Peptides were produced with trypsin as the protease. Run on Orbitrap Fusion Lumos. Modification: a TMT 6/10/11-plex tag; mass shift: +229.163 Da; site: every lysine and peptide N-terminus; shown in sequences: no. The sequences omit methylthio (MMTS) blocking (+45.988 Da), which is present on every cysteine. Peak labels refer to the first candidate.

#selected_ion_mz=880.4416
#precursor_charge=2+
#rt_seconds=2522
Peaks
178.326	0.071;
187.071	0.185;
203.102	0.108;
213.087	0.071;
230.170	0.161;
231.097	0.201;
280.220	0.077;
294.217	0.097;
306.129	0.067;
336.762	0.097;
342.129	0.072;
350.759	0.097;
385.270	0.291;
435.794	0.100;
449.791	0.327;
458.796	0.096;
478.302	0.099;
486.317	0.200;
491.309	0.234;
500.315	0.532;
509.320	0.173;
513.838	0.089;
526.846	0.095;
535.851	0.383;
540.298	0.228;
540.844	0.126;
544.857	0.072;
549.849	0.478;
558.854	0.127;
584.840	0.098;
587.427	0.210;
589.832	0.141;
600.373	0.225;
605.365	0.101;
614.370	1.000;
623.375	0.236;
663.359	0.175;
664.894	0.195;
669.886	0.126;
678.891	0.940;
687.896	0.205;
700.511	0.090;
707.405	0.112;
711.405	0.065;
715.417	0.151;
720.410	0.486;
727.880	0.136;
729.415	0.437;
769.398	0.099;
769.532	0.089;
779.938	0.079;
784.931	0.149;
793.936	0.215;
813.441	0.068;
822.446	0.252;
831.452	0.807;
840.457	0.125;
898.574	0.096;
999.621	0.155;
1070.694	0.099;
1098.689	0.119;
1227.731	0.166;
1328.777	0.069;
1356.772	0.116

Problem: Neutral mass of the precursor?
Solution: With 1.00728 as the proton mass, (m/z − 1.00728) × 2 = 1758.869 Da.

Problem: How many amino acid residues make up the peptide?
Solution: Residue count: 11.

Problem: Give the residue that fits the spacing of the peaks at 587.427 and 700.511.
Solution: That is a gap of 113.084, so it matches leucine or isoleucine (L/I) (residue mass 113.084).

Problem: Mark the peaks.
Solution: 306.129 y_3+ +TEG; 587.427 b_1+ +K; 700.511 b_2+ +L; 663.359 b_7++; 727.880 b_8++ +E; 187.071 y_2-H2O+; 769.532 b_3-H3PO4+; 898.574 b_4-H3PO4+; 999.621 b_5-H3PO4+; 500.315 b_5-H3PO4++; 540.298 b_5-H2O++; 1098.689 b_6-H3PO4+; 549.849 b_6-H3PO4++; 589.832 b_6-H2O++; 1227.731 b_7-H3PO4+; 614.370 b_7-H3PO4++; 1356.772 b_8-H3PO4+; 678.891 b_8-H3PO4++; 729.415 b_9-H3PO4++; 769.398 b_9-H2O++; 793.936 b_10-H3PO4++; 831.452 precursor-H3PO4++; 203.102 internal ET-CO; 213.087 internal ET-H2O; 231.097 internal ET; 230.170 whole tag

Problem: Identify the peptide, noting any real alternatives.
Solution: KLS[+79.9663]ETVEETEG 95%; KLSET[+79.9663]VEETEG 5%
The fragments leave the site open.

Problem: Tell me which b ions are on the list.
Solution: b1, b2, b7 and b8.

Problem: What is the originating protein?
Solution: Titin (Ttn, A2ASS6), residues 9142 to 9152.

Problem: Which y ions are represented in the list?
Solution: y3.

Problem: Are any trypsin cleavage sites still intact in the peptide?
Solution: Cleavage did not occur after K1; the total is 1.